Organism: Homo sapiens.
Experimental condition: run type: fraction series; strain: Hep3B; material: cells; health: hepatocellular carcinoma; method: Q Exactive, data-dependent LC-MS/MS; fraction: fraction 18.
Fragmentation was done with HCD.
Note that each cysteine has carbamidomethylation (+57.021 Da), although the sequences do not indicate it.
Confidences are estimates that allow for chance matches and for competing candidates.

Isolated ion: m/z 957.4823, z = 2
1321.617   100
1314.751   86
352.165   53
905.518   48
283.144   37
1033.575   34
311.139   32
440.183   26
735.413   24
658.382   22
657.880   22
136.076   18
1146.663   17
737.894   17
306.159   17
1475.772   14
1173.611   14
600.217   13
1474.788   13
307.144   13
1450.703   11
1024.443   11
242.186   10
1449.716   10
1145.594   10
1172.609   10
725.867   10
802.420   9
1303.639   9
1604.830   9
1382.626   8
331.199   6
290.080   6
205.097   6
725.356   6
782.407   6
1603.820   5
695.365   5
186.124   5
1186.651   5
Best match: YFECPALQGIFTRPSK (0.99)
PTMs: only the fixed ones | Chemical formula: C88H132N22O24S | Precursor error: -0.3 ppm | Backbone bonds with an ion: 8 of 15 | Protein match: CAP-Gly domain-containing linker protein 2 (CLIP2, Q9UDT6) | Position in protein: 129-144 | Species: Homo sapiens | Observed mass: 1912.950 Da
Peak identities: 136.076 imm(Y) | 283.144 a2 | 290.080 internal-EC | 311.139 b2 | 331.199 y3 | 440.183 b3 | 600.217 b4 | 657.880 y12^2+ | 658.382 y12^2+ isotope | 735.413 y6 | 737.894 y13^2+ | 802.420 y14^2+ | 905.518 y8 | 1033.575 y9 | 1146.663 y10 | 1314.751 y12 | 1474.788 y13 | 1603.820 y14 | 1604.830 y14 isotope